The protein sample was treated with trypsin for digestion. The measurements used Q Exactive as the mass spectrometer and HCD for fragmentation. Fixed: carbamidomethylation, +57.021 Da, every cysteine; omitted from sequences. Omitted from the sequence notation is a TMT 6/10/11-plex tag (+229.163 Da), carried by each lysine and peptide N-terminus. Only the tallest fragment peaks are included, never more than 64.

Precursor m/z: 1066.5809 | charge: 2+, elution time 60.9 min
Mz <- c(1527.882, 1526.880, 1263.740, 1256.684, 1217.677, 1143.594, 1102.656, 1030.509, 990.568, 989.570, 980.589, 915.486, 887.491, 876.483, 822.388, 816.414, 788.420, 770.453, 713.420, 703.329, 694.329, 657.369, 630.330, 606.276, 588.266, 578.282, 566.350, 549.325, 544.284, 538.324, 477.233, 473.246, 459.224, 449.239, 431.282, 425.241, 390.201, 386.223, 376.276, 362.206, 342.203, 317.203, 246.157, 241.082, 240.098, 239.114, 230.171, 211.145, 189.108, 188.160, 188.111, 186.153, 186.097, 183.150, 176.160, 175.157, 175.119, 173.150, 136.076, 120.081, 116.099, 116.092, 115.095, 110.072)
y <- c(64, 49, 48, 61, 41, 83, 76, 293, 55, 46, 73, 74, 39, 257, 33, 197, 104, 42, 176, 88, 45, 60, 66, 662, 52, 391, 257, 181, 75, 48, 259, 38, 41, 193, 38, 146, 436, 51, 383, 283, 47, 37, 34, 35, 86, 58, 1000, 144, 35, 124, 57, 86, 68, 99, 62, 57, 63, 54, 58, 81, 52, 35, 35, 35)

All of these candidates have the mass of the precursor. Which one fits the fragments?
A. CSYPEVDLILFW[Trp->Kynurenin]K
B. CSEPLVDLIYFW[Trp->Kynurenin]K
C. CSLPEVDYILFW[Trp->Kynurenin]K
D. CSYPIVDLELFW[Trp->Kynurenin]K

Answer: B
b and y ions that find a matching peak: 5 for A, 17 for B, 10 for C and 5 for D.

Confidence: 90%
Annotation: 120.08 = imm(F), 136.08 = imm(Y), 183.15 = int PL-CO, 211.15 = int PL, 230.17 = tag ion, 342.20 = int DLI, 362.21 = a1, 376.28 = y1, 390.20 = b1, 425.24 = int PLVD, 449.24 = a2, 459.22 = b2-H2O, 477.23 = b2, 538.32 = int PLVDL, 549.33 = y2-NH3, 566.35 = y2, 578.28 = a3, 588.27 = b3-H2O, 606.28 = b3, 703.33 = b4, 713.42 = y3, 788.42 = a5, 816.41 = b5, 876.48 = y4, 887.49 = a6, 915.49 = b6, 989.57 = y5, 990.57 = y5 M+1, 1030.51 = b7, 1102.66 = y6, 1143.59 = b8, 1217.68 = y7, 1256.68 = b9, 1526.88 = y10, 1527.88 = y10 M+1